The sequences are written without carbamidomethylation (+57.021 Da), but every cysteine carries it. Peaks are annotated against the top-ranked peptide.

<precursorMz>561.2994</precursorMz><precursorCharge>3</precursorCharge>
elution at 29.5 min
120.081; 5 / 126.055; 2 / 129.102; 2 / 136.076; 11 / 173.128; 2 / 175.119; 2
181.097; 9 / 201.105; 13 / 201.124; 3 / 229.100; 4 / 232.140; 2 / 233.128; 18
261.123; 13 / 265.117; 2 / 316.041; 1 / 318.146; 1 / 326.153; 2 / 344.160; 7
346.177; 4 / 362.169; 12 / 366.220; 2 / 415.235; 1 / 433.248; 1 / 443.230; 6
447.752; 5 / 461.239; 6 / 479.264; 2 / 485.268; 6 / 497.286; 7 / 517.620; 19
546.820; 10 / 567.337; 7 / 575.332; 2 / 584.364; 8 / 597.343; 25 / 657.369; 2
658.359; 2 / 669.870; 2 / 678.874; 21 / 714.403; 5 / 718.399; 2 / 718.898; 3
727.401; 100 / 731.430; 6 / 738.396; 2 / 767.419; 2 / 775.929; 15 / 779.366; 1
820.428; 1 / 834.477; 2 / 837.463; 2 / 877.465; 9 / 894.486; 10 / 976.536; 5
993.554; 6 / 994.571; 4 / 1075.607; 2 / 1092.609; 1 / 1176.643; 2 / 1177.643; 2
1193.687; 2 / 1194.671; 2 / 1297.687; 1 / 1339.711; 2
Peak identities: 175.119 y1 +R; 232.140 y2 +G; 584.364 y5 +PVR; 731.430 y6 +F; 366.220 y6++; 894.486 y7 +Y; 447.752 y7++; 993.554 y8 +V; 497.286 y8++; 546.820 y9++ +V; 1193.687 y10 +T; 597.343 y10++; 678.874 y11++ +Y; 727.401 y12++ +P; 485.268 y12+++; 775.929 y13++ +P; 517.620 y13+++; 229.100 b2 +MP; 326.153 b3 +P; 567.337 y5-NH3; 714.403 y6-NH3; 877.465 y7-NH3; 976.536 y8-NH3; 1075.607 y9-NH3; 1176.643 y10-NH3; 1339.711 y11-NH3; 669.870 y11-H2O++; 718.399 y12-H2O++; 718.898 y12-NH3++; 767.419 y13-NH3++; 201.105 a2; 173.128 int TV-CO; 201.124 int TV; 233.128 int PY-CO; 261.123 int PY; 265.117 int YT; 344.160 int PYT-H2O; 362.169 int PYT; 461.239 int PYTV; 120.081 Imm-F; 136.076 Imm-Y; 1177.643 y10-NH3 iso1
Candidate peptides:
  MPPYTVVYFPVRGR | 99%
Modified residues: none
Formula: C80H120N20O18S
Theoretical neutral mass: 1680.8810 Da
Precursor mass error: -2.8 ppm
From protein: Glutathione S-transferase P (GSTP1, P09211)
Protein positions: 1-14
Taxon: Homo sapiens
Neutral mass: 1680.876 Da
Residues whose order the peaks leave open: P10-R12

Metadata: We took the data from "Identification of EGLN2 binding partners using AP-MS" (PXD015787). The sample analysed here came from Homo sapiens. Recorded for this sample: material: cell lysate GST pull-down; extract: GST affinity purification, tryptic peptides. Proteins were subjected to digestion with trypsin. MS instrument: Q Exactive | fragmentation: HCD.